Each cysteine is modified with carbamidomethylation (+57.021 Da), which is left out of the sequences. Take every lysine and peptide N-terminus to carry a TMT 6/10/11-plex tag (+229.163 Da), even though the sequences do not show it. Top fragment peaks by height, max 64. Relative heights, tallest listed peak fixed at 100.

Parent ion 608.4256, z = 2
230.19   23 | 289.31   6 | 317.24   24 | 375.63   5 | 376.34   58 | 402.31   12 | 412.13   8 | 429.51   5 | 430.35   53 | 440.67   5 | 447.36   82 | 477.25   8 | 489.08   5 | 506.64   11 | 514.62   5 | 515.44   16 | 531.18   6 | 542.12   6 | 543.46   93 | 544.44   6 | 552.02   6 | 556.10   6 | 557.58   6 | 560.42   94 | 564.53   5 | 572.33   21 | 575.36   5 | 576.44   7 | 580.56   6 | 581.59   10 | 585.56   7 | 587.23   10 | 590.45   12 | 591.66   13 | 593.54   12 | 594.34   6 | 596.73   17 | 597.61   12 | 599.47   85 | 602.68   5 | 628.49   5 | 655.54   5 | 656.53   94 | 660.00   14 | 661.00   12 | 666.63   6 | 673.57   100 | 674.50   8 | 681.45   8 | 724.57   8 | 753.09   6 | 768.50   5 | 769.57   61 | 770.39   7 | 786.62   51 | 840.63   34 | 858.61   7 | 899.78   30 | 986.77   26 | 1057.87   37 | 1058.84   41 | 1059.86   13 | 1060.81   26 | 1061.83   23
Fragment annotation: 376.34 (y1 +K) | 447.36 (y2 +A) | 560.42 (y3 +L) | 673.57 (y4 +L) | 786.62 (y5 +L) | 899.78 (y6 +L) | 317.24 (b1 +S) | 430.35 (b2 +L) | 543.46 (b3 +L) | 656.53 (b4 +L) | 769.57 (b5 +L) | 840.63 (b6 +A) | 655.54 (y4-H2O) | 289.31 (a1) | 402.31 (a2) | 515.44 (a3) | 628.49 (a4) | 599.47 (precursor-H2O^2) | 544.44 (b3 iso1) | 674.50 (y4 iso1) | 770.39 (b5 iso1)
Ranking:
1. SLLLLAK (99%)
Chemical formula: C52[13C]8H108N10[15N]2O13
Monoisotopic mass: 1214.8368 Da
Error: -0.1 ppm
Explained intensity: 66%
Bonds covered: 6 of 6
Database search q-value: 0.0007
Observed mass: 1214.837 Da
Order not fixed by the main ion series: none

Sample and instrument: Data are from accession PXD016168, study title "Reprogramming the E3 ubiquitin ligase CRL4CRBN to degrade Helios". Sample organism: Homo sapiens. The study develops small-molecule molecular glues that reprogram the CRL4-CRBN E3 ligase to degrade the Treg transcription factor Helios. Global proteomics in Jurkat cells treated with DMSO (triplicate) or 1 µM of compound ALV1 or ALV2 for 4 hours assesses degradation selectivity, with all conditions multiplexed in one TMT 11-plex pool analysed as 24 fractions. The sample: run type: fraction series; strain: Jurkat; material: cells; health: T-cell acute lymphoblastic leukemia cell line; time: 4 hours; tmt channels: vehicle (DMSO) x3, ALV1 1 µM, ALV2 1 µM; fraction: 18. Protease used: trypsin. These are CID spectra acquired on Orbitrap Fusion Lumos. Fragment masses are of low resolution, good to about 0.5 m/z.